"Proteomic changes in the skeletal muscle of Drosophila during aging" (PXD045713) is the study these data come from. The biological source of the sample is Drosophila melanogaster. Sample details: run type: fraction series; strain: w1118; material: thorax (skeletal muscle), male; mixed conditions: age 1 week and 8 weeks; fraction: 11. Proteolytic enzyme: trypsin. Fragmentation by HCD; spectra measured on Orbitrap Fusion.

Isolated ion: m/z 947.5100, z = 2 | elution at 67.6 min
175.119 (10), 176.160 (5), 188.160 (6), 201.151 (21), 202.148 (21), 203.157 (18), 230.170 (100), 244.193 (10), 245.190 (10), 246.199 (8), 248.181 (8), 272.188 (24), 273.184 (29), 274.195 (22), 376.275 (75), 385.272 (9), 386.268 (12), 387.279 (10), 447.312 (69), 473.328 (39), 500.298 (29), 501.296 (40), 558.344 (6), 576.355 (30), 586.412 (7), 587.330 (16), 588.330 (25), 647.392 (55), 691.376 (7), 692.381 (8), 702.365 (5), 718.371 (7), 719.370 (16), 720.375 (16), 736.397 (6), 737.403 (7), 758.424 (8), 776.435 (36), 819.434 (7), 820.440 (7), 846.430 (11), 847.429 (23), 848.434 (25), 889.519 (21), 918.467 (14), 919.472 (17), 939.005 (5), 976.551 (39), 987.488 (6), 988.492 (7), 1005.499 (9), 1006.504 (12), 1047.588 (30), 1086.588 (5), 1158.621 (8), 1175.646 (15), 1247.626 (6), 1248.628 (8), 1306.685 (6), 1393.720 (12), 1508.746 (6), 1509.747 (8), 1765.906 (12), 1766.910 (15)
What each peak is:
y1: 376.275
y2: 447.312
y3: 576.355
y4: 647.392
y5: 776.435
y6: 889.519
y7: 976.551
y8: 1047.588
y3-H2O: 558.344
y5-H2O: 758.424
y10-NH3: 1248.628
intact tag: 230.170
Leading candidate: (+229.16)-AQEAAM(+15.99)ASIEAEAK(+229.16) (prob. 0.90)
Formula: C74[13C]8H138N18[15N]2O28S
Error: +7.1 ppm
Backbone bonds with an ion: 8 of 13
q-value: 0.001
Precursor neutral mass: 1893.005 Da
Residues the ladder does not order: A1-M6